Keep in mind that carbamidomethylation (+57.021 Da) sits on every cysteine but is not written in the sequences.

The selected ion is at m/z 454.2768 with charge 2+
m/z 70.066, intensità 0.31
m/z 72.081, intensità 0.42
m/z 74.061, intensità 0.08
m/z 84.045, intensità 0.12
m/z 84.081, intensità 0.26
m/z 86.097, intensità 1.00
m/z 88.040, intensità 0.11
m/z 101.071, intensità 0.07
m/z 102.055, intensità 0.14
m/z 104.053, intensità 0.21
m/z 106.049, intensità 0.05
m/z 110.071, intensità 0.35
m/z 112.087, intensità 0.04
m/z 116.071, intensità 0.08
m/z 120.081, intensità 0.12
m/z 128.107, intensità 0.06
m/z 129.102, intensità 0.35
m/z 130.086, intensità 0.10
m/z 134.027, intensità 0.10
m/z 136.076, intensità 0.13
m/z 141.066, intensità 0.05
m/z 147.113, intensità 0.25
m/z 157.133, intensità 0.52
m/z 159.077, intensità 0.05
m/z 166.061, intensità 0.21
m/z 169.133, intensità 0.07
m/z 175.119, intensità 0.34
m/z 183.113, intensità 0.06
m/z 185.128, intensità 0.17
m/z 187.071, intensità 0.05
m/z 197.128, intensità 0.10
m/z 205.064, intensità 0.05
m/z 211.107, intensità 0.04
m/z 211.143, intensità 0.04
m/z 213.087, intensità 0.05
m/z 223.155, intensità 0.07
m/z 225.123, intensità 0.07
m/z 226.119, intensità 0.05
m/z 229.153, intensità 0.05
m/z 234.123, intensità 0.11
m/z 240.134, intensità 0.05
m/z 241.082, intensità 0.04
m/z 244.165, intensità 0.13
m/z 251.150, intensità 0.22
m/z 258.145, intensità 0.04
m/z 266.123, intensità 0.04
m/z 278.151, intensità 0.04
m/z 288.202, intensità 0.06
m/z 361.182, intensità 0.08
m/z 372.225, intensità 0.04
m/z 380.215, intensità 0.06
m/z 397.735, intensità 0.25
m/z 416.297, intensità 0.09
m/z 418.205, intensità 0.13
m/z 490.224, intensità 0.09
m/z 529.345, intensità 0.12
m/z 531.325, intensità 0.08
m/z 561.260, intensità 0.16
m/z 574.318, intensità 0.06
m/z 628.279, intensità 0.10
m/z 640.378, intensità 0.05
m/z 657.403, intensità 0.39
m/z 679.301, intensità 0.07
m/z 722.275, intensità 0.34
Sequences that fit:
  IHQQIIR - 0.99
Chemical formula: C40H70N14O10
Monoisotopic mass: 906.5399 Da
Backbone bonds with an ion: 5 of 6
Taxon: Mus musculus
Neutral mass: 906.539 Da
Assigned peaks:
Imm-L/I	86.097
y5	657.403
Imm-H	110.071
y1	175.119
y6 2+	397.735
b2	251.150
Imm-Q-NH3	84.045
y4	529.345
Imm-Q	101.071
a2	223.155
y2	288.202
y5-NH3	640.378
Imm-R-NH3	112.087

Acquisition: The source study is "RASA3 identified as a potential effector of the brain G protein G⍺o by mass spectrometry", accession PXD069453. The sample comes from Mus musculus. Sample conditions: material: whole brain lysate immunoprecipitate; treatment: anti-Gαo IP, GTPγS; dose: 100 µM nucleotide; extract: gel plug in-gel tryptic digest. Proteins were cut into peptides with trypsin. Data were collected on Q Exactive Plus.